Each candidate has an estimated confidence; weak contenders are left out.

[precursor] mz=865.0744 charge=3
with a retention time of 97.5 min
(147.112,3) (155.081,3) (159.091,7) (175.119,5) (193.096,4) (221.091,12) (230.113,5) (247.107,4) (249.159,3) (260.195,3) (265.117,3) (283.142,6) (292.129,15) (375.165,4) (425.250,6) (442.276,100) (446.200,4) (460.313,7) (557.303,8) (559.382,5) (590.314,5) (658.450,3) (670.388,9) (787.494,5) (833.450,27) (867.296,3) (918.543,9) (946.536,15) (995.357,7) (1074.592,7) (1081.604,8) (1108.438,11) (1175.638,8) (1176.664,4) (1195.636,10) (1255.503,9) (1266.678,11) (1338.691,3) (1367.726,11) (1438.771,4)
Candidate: YKDDDDDQLFYTQLYLDPGLR (confident)
Modifications: none; Molecular formula: C117H169N27O40; Error: -0.2 ppm; Backbone bonds with an ion: 12 of 20; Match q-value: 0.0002; Protein: Multifunctional procollagen lysine hydroxylase and glycosyltransferase LH3 (Plod3, Q5U367); Residues: 188-208; Observed mass: 2592.201 Da; Order taken from the database: Y1-D7, P18-L20
Peak assignments: 175.12 [y1], 442.28 [y4], 557.30 [y5], 670.39 [y6], 833.45 [y7], 946.54 [y8], 1074.59 [y9], 1175.64 [y10], 1338.69 [y11], 867.30 [b7], 995.36 [b8], 1108.44 [b9], 1255.50 [b10], 425.25 [y4-NH3], 155.08 [internal-PG], 230.11 [internal-TQ], 247.11 [internal-YT-H2O], 265.12 [internal-YT]

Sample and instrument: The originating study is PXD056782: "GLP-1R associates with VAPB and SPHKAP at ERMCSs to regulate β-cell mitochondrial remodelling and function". The material is from Rattus norvegicus. Conditions of this sample: material: beta cell line (insulinoma cells); extract: anti-FLAG co-immunoprecipitate, on-bead tryptic digest. Peptides were produced with trypsin as the protease. Fragmentation by HCD; spectra measured on Q Exactive.